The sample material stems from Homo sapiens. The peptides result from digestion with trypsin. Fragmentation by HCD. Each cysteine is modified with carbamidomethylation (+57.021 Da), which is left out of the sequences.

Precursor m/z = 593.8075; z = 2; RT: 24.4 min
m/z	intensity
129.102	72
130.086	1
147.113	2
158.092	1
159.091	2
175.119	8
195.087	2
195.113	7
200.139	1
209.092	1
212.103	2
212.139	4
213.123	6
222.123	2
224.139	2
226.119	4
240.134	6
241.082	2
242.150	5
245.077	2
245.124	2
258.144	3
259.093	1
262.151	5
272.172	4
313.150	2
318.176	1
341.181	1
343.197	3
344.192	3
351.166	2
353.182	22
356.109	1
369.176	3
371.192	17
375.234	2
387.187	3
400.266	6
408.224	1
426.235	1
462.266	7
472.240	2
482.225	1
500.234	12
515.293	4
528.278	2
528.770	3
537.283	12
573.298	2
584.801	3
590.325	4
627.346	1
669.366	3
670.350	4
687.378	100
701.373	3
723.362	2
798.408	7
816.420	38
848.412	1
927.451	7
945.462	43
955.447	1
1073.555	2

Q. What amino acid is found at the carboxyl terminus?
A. Arginine [R].

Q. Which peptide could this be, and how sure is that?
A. [+42.0106]-AKEEPQSISR
How sure: 99%
Other possibilities: nothing close

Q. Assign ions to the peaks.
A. y6 = 687.38, y8 = 945.46, y7 = 816.42, b3-H2O = 353.18, b3 = 371.19, b4 = 500.23, y9 2+ = 537.28, y1 = 175.12, y8-H2O = 927.45, y4 = 462.27, y7-H2O = 798.41, internal KE-H2O = 240.13, y2 = 262.15, b2 = 242.15, y6-NH3 = 670.35, y5 = 590.33, internal PQ = 226.12, internal KEE-H2O = 369.18, prec-H2O 2+ = 584.80, internal KEE = 387.19, y9-NH3 2+ = 528.77, y6-H2O = 669.37, y6 2+ = 344.19, internal KE = 258.14, a3 = 343.20, a4 = 472.24, y2-NH3 = 245.12, b2-H2O = 224.14, y3 = 375.23, internal PQS = 313.15, y9 = 1073.56, internal EE-H2O = 241.08, y5-NH3 = 573.30, y9-H2O 2+ = 528.28, y1-NH3 = 158.09, b4-H2O = 482.23, internal PQSI = 426.24, internal EE = 259.09

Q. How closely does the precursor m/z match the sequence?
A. The mass error is +1.2 ppm, as the calculated m/z is 593.8068.